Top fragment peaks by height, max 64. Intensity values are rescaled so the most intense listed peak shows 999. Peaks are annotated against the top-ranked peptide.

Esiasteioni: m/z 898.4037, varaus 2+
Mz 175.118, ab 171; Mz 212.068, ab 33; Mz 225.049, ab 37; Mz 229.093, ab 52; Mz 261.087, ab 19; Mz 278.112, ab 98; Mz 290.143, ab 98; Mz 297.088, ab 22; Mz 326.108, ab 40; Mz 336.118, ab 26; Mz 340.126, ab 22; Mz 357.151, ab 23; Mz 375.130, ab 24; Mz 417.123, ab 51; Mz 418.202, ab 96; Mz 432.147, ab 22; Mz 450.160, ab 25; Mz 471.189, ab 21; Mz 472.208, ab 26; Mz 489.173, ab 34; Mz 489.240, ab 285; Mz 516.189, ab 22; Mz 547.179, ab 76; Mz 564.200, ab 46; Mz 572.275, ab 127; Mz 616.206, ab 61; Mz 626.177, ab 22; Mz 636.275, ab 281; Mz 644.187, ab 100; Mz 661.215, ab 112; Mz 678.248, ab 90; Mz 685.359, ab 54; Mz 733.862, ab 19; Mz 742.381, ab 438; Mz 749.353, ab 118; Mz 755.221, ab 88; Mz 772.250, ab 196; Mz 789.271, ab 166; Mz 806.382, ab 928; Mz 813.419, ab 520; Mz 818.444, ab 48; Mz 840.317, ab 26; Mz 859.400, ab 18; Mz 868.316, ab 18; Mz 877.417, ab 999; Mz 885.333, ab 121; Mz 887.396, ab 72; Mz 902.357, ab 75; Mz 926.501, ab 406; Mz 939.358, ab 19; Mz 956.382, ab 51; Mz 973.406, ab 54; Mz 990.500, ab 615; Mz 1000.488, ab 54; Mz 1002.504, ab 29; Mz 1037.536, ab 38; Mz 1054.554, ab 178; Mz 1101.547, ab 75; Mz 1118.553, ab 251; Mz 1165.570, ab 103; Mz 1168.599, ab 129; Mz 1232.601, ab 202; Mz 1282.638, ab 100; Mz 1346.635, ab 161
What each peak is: 175.118 y1, 290.143 y2, 418.202 y3, 489.240 y4, 636.275 y5, 749.353 y6, 806.382 y7, 877.417 y8, 990.500 y9, 1118.553 y10, 1232.601 y11, 1346.635 y12, 336.118 b3, 450.160 b4, 564.200 b5, 678.248 b6, 472.208 y4-NH3, 572.275 y5-CH4SO, 685.359 y6-CH4SO, 742.381 y7-CH4SO, 813.419 y8-CH4SO, 859.400 y8-H2O, 926.501 y9-CH4SO, 1054.554 y10-CH4SO, 1168.599 y11-CH4SO, 1282.638 y12-CH4SO, 432.147 b4-H2O, 547.179 b5-NH3, 661.215 b6-NH3, 789.271 b7-NH3, 902.357 b8-NH3, 973.406 b9-NH3, 229.093 int. NN, 278.112 int. YN, 357.151 int. NNQ, 471.189 int. NNNQ
Proposed peptide: GDYNNNQLAGLM[Oxidation]AQDR
P(correct): 0.99
Runners-up: none in contention
Share of listed intensity explained: 83%
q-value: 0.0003
Precursor neutral mass: 1794.793 Da

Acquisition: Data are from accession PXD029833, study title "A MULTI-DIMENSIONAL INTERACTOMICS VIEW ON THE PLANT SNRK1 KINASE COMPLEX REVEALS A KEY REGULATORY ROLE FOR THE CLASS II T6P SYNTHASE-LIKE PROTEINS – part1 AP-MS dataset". The sample under study is from Arabidopsis thaliana. Enzyme: trypsin.